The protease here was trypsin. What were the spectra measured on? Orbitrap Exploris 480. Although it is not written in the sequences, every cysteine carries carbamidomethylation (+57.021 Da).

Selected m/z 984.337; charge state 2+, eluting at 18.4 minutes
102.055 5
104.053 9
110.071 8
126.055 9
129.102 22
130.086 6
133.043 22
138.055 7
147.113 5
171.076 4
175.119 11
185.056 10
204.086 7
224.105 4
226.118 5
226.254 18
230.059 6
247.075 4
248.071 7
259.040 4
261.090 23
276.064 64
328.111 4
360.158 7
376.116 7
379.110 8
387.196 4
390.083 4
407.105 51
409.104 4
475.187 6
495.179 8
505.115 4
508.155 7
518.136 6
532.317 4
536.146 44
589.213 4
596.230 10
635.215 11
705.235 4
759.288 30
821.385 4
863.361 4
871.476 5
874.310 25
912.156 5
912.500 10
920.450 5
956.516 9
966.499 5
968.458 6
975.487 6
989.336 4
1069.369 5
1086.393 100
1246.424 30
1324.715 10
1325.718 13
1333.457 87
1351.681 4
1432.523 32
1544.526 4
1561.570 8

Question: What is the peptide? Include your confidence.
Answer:
- CDMEVSCPDDYTCCR (0.99)

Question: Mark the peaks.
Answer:
- imm. E, 102.06
- imm. M, 104.05
- a1, 133.04
- y1, 175.12
- internal-DM, 247.08
- a2, 248.07
- internal-ME, 261.09
- b2, 276.06
- internal-PDD, 328.11
- internal-MEV, 360.16
- internal-DME, 376.12
- a3, 379.11
- b3, 407.11
- internal-DMEV, 475.19
- y3, 495.18
- a4, 508.16
- b4-H2O, 518.14
- b4, 536.15
- y4, 596.23
- b5, 635.22
- y5, 759.29
- y6, 874.31
- y7, 989.34
- y8-NH3, 1069.37
- y8, 1086.39
- y9, 1246.42
- y10, 1333.46
- y11, 1432.52
- y12-NH3, 1544.53
- y12, 1561.57

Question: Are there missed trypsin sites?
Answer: None.

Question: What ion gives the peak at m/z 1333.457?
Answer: The peak at m/z 1333.457 comes from y10, that is, the last 10 residues (SCPDDYTCCR), charge 1+.